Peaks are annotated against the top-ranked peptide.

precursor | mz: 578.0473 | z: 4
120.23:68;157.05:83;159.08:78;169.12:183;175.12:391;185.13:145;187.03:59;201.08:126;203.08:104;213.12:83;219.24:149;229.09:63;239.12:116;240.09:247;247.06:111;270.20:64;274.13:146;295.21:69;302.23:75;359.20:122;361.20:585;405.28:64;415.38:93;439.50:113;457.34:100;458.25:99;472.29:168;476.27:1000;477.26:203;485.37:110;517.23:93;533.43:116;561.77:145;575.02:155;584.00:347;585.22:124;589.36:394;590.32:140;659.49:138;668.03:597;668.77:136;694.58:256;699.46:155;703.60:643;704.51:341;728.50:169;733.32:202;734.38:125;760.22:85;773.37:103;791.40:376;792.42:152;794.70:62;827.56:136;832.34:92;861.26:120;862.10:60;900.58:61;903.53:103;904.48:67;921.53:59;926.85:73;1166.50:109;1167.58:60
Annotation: 175.12: y1 +R | 274.13: y2 +V | 361.20: y3 +S | 476.27: y4 +D | 589.36: y5 +L | 295.21: y5++ | 791.40: y7 +SD | 247.06: b2 +VF | 485.37: b4 +TH | 728.50: b6 +WG | 533.43: b9++ +ISH | 1166.50: b10 +T | 584.00: b10++ | 668.03: b12++ +PA | 703.60: b13++ +A | 760.22: b14++ +L | 861.26: b16++ +SD | 773.37: y7-H2O | 229.09: b2-H2O | 694.58: b13-H2O++ | 219.24: a2 | 900.58: a8 | 120.23: imm(F) | 159.08: imm(W) | 477.26: y4 13C | 590.32: y5 13C | 792.42: y7 13C | 1167.58: b10 13C
Rank 1: VFTHWGISHTPAALSDLDSVR
Confidence in the match: very high
Calculated mass: 2308.1600 Da
Intensity explained: 61%
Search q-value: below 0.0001
Protein match: Cystathionine gamma-synthase (metB, I7GDT7)
Species: Mycolicibacterium smegmatis
Observed mass: 2308.160 Da
Stretches of unproven order: V1-F2, T3-H4, W5-G6, I7-H9, P11-A12, S15-D16

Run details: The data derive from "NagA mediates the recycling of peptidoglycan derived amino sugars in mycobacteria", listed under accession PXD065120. Taxonomy: Mycolicibacterium smegmatis. The sample: material: whole cells; medium: Middlebrook 7H9; time: mid-exponential phase (OD600 0.8); genotype: nagA deletion mutant. Enzyme: trypsin. The experiment used Orbitrap Fusion as its mass spectrometer. Fragment masses are of low resolution, good to about 0.5 m/z.